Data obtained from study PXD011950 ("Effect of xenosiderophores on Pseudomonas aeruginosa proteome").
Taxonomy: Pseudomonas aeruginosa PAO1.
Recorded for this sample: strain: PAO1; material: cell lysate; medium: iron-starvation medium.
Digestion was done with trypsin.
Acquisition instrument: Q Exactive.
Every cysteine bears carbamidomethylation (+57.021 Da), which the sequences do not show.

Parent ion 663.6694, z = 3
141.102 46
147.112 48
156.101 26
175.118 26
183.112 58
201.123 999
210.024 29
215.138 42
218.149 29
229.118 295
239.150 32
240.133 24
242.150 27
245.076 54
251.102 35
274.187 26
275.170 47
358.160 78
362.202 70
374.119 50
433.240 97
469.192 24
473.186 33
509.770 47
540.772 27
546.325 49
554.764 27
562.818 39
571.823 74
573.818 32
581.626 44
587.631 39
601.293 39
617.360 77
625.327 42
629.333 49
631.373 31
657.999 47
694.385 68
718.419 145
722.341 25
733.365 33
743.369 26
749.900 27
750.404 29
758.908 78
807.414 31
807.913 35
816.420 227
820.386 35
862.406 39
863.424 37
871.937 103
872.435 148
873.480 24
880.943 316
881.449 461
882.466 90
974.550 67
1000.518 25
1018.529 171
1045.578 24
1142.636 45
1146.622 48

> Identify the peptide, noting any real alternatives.
DLEDELQKHYTAIASGAK
Certainty: 0.99
Runners-up: n/a

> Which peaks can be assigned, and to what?
201.12 -> a2 | 881.45 -> y16^2+ isotope | 880.94 -> y16^2+ | 229.12 -> b2 | 816.42 -> y15^2+ | 1018.53 -> y10 | 872.44 -> y16-NH3^2+ | 871.94 -> y16-H2O^2+ | 433.24 -> y5 | 758.91 -> y14^2+ | 358.16 -> b3 | 617.36 -> y7 | 362.20 -> y4 | 694.39 -> y13^2+ | 245.08 -> int ED | 374.12 -> int EDE | 629.33 -> y12-NH3^2+ | 546.33 -> y6 | 1146.62 -> y11 | 147.11 -> y1 | 275.17 -> y3 | 509.77 -> y10^2+ | 625.33 -> y17^3+ | 587.63 -> y16^3+ | 807.91 -> y15-NH3^2+ | 473.19 -> b4 | 573.82 -> y11^2+ | 807.41 -> y15-H2O^2+ | 218.15 -> y2 | 750.40 -> y14-H2O^2+ isotope | 749.90 -> y14-H2O^2+ | 242.15 -> int LQ | 554.76 -> b9^2+ | 1000.52 -> y10-H2O | 722.34 -> b12^2+